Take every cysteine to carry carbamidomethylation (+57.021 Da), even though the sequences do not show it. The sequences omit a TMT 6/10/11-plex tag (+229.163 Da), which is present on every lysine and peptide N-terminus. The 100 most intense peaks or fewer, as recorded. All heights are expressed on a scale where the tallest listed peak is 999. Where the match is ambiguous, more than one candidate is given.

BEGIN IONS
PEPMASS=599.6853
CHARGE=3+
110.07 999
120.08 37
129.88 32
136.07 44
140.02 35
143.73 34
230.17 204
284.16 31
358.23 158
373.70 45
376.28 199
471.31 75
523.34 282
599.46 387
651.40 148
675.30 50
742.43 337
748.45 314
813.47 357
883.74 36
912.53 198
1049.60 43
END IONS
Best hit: QLVGDAVHPQFK
Confidence: very strong
Modifications: only the fixed ones
Explained intensity: 83%
Bonds covered: 9 of 11
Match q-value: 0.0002
Protein match: Isochorismatase domain-containing protein 2 (ISOC2, Q96AB3)
Position in protein: 167-178
Taxon: Homo sapiens
Order taken from the database: V3-D5
Fragment annotation: 376.28 = y1; 523.34 = y2; 651.40 = y3; 748.45 = y4; 358.23 = b1; 471.31 = b2; 742.43 = b5; 813.47 = b6; 912.53 = b7; 1049.60 = b8; 110.07 = imm(H); 120.08 = imm(F); 230.17 = whole tag

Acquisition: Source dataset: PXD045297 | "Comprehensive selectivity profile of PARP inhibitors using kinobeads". The material is from Homo sapiens. Digestion of the proteins employed trypsin.